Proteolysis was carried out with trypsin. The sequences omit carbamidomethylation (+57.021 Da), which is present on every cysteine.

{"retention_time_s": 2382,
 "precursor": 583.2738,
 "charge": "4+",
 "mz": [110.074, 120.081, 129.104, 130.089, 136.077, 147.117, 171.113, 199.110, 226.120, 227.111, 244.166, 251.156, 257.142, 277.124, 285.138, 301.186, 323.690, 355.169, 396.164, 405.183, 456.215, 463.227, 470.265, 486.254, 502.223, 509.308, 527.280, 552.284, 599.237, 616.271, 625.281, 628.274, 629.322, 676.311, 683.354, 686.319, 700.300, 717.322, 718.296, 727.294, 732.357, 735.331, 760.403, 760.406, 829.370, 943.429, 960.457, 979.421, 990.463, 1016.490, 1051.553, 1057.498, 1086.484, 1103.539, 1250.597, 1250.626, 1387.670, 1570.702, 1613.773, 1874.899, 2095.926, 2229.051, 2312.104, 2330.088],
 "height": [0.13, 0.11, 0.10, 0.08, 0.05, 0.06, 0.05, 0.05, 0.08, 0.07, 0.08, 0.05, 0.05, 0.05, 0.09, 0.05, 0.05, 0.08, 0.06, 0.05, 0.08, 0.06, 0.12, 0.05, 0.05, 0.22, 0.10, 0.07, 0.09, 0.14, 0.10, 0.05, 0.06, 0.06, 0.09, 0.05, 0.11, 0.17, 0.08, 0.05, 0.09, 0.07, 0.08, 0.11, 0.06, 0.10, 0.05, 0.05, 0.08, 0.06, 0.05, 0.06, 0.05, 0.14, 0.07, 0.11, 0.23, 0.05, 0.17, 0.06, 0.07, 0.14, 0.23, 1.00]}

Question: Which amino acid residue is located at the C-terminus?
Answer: Lysine [K].

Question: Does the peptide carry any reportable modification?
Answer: No modification to report.

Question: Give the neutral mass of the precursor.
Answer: Taking the proton mass 1.00728 off the m/z and then multiplying by 4 gives 2329.066 Da.

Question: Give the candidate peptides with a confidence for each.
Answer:
  TPQEFNPEHFLDDNHSFKK	firm, 99%

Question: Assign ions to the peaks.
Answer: y1 = 147.117; y4 = 509.308; y5++ = 323.690; y6 = 760.406; y8 = 990.463; y9 = 1103.539; y9++ = 552.284; y10 = 1250.626; y11 = 1387.670; y11+++ = 463.227; y13 = 1613.773; y15 = 1874.899; y18 = 2229.051; b2 = 199.110; b4 = 456.215; b6 = 717.322; b8 = 943.429; b13 = 1570.702; y1-H2O = 129.104; y1-NH3 = 130.089; y5-NH3 = 629.322; y17-H2O++ = 1057.498; b6-NH3 = 700.300; a2 = 171.113; prec = 2330.088; int(PQ) = 226.120; int(HF-CO) = 257.142; int(EF) = 277.124; int(HF) = 285.138; int(PQE) = 355.169; int(QEF) = 405.183; int(PQEFN) = 616.271; immonium H = 110.074; immonium F = 120.081

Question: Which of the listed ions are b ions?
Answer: b2, b4, b6, b8 and b13.

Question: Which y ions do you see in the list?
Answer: y1, y4, y5, y6, y8, y9, y10, y11, y13, y15 and y18.

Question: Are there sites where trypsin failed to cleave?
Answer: 1 (after K18).

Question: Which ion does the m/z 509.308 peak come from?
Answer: You are looking at y4 at m/z 509.308, which corresponds to the last 4 residues (SFKK), charge 1+.